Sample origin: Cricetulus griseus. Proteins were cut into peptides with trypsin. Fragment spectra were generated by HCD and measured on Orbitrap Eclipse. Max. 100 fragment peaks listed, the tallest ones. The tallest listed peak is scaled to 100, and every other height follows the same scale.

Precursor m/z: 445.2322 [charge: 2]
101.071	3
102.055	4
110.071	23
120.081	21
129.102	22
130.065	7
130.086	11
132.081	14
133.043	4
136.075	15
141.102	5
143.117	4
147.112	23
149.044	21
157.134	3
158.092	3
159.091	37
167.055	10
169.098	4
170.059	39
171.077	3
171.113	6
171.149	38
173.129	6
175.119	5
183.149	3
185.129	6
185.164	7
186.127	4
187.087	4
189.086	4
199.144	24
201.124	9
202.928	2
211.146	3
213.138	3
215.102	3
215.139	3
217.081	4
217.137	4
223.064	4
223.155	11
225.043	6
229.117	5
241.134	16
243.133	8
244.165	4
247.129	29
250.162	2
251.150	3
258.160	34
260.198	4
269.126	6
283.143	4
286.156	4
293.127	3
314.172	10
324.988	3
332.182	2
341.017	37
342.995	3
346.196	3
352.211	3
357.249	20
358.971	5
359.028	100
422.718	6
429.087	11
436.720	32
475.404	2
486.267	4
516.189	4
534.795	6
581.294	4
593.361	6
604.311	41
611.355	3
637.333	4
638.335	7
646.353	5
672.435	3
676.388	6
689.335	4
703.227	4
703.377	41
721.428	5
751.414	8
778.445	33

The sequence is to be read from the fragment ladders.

The precursor ion (m/z 445.2322, charge 2+) has a neutral mass of 888.450 Da.

In the y series, reading runs from the C-terminus and begins at water plus a proton (19.018):
y1 147.112: +128.094 = K
y2 260.198: +113.086 = L/I
y3 357.249: +97.051 = P
y5 604.311: +247.062 = a gap, perhaps C(+57.02) + S
y6 703.377: +99.066 = V
Step from the final y ion to the whole peptide (MH+): 186.08 = W

That gives WV[247.062]PLK; these steps do not settle the rest. L is written for L/I.

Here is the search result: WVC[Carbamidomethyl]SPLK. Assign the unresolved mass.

247.062: C[Carbamidomethyl]S, 247.063 by calculation
Whole peptide: calculated 888.453 Da, measured 888.450.

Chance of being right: 0.99
Ion assignments: 147.112 y1 | 260.198 y2 | 357.249 y3 | 604.311 y5 | 703.377 y6 | 286.156 b2 | 129.102 y1-H2O | 130.086 y1-NH3 | 258.160 a2 | 436.720 prec-NH3++ | 133.043 imm(C(cam)) | 159.091 imm(W)